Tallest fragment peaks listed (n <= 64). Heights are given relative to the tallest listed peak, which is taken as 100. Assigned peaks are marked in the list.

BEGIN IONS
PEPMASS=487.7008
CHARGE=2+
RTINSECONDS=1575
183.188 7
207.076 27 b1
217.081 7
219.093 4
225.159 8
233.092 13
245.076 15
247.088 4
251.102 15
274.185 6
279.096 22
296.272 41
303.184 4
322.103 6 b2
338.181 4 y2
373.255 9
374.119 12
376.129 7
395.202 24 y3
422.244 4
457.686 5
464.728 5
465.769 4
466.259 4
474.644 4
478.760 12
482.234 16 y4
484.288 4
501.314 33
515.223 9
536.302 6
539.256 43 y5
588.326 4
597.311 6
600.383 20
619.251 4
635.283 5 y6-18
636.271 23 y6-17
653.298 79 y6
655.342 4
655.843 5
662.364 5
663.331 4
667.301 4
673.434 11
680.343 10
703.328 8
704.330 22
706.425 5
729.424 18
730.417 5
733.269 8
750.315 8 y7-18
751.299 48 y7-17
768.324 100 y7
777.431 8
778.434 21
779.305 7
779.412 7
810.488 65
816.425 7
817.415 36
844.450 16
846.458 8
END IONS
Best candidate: [Carbamyl]-YDNGSGYR [very strong]
PTMs: carbamylation on the N-terminus; Molecular formula: C40H55N13O16; Precursor mass error: -2.0 ppm; Intensity explained: 40%; Species: Homo sapiens; Measured neutral mass: 973.387 Da; Order not shown by the fragments: Y7-R8

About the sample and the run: The sample under study is from Homo sapiens. Sample conditions: strain: BT-474; material: cultured breast cancer cells; extract: full proteome, hydrophilic strong anion exchange fractionation; fraction: 16. Peptides were generated by digestion with trypsin. Fragmentation used: HCD.